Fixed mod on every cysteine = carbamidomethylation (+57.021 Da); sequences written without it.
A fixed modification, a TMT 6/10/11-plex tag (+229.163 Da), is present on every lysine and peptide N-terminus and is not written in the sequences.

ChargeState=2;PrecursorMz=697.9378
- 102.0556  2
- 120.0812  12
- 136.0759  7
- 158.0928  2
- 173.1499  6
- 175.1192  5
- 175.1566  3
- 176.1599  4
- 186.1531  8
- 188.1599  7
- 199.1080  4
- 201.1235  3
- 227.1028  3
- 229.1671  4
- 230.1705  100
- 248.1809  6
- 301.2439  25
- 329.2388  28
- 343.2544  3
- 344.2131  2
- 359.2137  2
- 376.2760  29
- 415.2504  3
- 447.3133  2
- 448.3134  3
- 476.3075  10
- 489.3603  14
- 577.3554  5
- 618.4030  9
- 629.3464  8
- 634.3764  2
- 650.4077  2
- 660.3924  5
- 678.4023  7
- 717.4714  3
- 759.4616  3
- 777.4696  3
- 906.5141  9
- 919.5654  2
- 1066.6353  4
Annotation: 376.2760 y1 | 489.3603 y2 | 618.4030 y3 | 717.4714 y4 | 919.5654 y6 | 1066.6353 y7 | 329.2388 b1 | 476.3075 b2 | 577.3554 b3 | 678.4023 b4 | 777.4696 b5 | 906.5141 b6 | 660.3924 b4-18 | 759.4616 b5-18 | 301.2439 a1 | 448.3134 a2 | 650.4077 a4 | 201.1235 internal-TV | 102.0556 imm(E) | 120.0812 imm(F) | 230.1705 whole tag
Sequence: VFTTVEIK
ID confidence: 0.99
Modifications: only the fixed ones
Chemical formula: C60[13C]8H113N11[15N]2O17
Calculated monoisotopic mass: 1393.8586 Da
Matched intensity: 77%
Backbone bonds with an ion: 7 of 7
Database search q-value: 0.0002
Protein match: 40S ribosomal protein S15 (EHUX00137_LOCUS13441, A0A7S3S3K3)
Residues: 123-130
Species: Emiliania huxleyi
Residues whose order the peaks leave open: none

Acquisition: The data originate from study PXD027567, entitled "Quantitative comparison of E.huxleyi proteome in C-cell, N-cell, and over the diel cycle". Organism: Emiliania huxleyi. The proteins underwent trypsin digestion. Acquired on Q Exactive HF with HCD.